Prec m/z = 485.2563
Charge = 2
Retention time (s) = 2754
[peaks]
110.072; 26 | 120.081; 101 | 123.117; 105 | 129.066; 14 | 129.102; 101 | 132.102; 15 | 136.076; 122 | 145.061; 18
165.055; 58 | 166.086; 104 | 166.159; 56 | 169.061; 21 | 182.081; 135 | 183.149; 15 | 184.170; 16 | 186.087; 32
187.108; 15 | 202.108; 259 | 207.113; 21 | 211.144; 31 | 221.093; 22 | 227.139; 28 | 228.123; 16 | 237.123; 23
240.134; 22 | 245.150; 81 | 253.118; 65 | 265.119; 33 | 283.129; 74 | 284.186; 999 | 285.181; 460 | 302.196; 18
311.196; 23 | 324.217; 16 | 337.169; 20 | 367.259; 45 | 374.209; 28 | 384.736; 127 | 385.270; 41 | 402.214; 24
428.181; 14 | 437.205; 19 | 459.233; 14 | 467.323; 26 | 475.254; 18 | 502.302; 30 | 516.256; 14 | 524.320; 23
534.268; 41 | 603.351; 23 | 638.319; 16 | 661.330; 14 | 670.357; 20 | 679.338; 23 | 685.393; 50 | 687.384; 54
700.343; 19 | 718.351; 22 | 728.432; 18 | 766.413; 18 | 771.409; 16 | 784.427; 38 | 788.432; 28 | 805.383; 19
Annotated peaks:
y1 182.081
y2 283.129
y6 784.427
b2 186.087
b5 524.320
b6 687.384
b7 788.432
y2-H2O 265.119
y3-H2O 428.181
y5-H2O 638.319
y6-H2O 766.413
b2-NH3 169.061
b6-NH3 670.357
b7-NH3 771.409
imm(Y) 136.076
First choice: GQKPLYTY, 0.98
Elemental formula: C46H68N10O13; Theoretical neutral mass: 968.4967 Da; Intensity explained: 16%; Bonds covered: 4 of 7

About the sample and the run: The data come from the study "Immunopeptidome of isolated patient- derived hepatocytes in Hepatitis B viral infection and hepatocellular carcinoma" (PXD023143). The sample comes from Homo sapiens. There was no protease digestion in this experiment. Mass spectrometer: Orbitrap Fusion Lumos. Fragmentation method: HCD.